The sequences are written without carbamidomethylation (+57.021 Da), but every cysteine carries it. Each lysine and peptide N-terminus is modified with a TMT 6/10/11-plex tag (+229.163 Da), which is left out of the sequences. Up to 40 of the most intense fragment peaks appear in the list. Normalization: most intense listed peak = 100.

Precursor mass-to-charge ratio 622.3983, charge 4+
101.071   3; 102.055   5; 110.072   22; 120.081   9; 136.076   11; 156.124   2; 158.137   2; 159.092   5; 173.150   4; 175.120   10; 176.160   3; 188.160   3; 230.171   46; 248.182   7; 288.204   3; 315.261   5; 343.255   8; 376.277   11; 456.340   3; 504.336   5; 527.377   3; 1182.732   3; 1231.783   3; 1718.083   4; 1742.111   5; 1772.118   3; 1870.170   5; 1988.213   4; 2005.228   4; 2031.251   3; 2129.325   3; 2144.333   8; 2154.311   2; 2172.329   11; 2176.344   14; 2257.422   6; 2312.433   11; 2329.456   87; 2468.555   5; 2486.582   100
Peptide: ILALEKEKEQLQK
Probability correct: 0.90
Alternative assignments: -
Formula: C102[13C]16H204N22[15N]4O30; Mass error: -0.6 ppm; Share of listed intensity explained: 48%; Backbone bonds with an ion: 9 of 12; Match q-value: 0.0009; Taxon: Homo sapiens; Measured neutral mass: 2485.564 Da; Order not shown by the fragments: L4-E5, K6-E7, K8-E9
Peak assignments:
mz,ion
376.277,y1
504.336,y2
1231.783,y6
1718.083,y8
2031.251,y11
2144.333,y12
343.255,b1
456.340,b2
527.377,b3
1742.111,b9
1870.170,b10
315.261,a1
2486.582,p
101.071,imm. Q
102.055,imm. E
230.171,intact tag

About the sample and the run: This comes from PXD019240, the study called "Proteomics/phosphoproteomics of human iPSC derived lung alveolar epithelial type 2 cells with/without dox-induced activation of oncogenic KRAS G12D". The specimen is from Homo sapiens. Conditions of this sample: strain: iPSC line with NKX2-1 GFP and SFTPC tdTomato reporters; material: iPSC-derived alveolar epithelial type 2 cells; genotype: doxycycline-inducible KRAS G12D in AAVS1; extract: whole proteome; tmt mix: doxycycline vs vehicle. Proteolysis: trypsin. Mass spectrometer used: Q Exactive HF-X. Fragment peaks have been charge-reduced to 1+ wherever their charge could be determined.